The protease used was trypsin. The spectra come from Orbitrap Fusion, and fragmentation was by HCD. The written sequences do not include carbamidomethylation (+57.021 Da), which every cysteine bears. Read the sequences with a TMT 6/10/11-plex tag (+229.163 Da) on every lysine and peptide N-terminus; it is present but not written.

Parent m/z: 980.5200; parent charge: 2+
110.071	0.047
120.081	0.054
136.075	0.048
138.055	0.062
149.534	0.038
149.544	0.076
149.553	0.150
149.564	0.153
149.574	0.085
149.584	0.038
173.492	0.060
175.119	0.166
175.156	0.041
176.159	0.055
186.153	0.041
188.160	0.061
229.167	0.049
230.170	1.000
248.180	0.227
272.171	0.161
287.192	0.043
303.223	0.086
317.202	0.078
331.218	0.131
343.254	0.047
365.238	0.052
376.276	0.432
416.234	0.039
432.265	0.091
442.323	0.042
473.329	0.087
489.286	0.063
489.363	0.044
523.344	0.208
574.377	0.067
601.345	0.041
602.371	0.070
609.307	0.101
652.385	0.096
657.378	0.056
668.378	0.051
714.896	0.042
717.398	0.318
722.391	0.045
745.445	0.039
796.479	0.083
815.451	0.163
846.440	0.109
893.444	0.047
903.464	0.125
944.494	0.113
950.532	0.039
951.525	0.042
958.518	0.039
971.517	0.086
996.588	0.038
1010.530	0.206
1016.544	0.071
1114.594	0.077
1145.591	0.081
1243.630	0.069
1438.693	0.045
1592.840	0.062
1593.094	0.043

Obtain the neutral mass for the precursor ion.
M = (m/z − 1.00728) × 2 = 1959.025 Da.

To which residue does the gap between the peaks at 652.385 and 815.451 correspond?
Delta = 163.066; match: tyrosine (Y) (residue mass 163.063).

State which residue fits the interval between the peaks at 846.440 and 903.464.
A difference of 57.024 is observed; it matches glycine (G), residue mass 57.021.

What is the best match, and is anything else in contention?
TTGLDEGLEYEFK
Chance of being right: 0.99

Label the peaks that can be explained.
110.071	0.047 [n/a]
120.081	0.054 [Imm-F]
136.075	0.048 [Imm-Y]
138.055	0.062 [n/a]
149.534	0.038 [n/a]
149.544	0.076 [n/a]
149.553	0.150 [n/a]
149.564	0.153 [n/a]
149.574	0.085 [n/a]
149.584	0.038 [n/a]
173.492	0.060 [n/a]
175.119	0.166 [n/a]
175.156	0.041 [n/a]
176.159	0.055 [n/a]
186.153	0.041 [n/a]
188.160	0.061 [n/a]
229.167	0.049 [n/a]
230.170	1.000 [intact tag]
248.180	0.227 [n/a]
272.171	0.161 [n/a]
287.192	0.043 [n/a]
303.223	0.086 [a1]
317.202	0.078 [n/a]
331.218	0.131 [b1]
343.254	0.047 [n/a]
365.238	0.052 [n/a]
376.276	0.432 [y1]
416.234	0.039 [n/a]
432.265	0.091 [b2]
442.323	0.042 [n/a]
473.329	0.087 [n/a]
489.286	0.063 [b3]
489.363	0.044 [n/a]
523.344	0.208 [y2]
574.377	0.067 [a4]
601.345	0.041 [n/a]
602.371	0.070 [b4]
609.307	0.101 [n/a]
652.385	0.096 [y3]
657.378	0.056 [n/a]
668.378	0.051 [n/a]
714.896	0.042 [n/a]
717.398	0.318 [b5]
722.391	0.045 [n/a]
745.445	0.039 [n/a]
796.479	0.083 [n/a]
815.451	0.163 [y4]
846.440	0.109 [b6]
893.444	0.047 [n/a]
903.464	0.125 [b7]
944.494	0.113 [y5]
950.532	0.039 [n/a]
951.525	0.042 [n/a]
958.518	0.039 [n/a]
971.517	0.086 [precursor-H2O^2]
996.588	0.038 [n/a]
1010.530	0.206 [n/a]
1016.544	0.071 [b8]
1114.594	0.077 [y7]
1145.591	0.081 [b9]
1243.630	0.069 [y8]
1438.693	0.045 [n/a]
1592.840	0.062 [n/a]
1593.094	0.043 [n/a]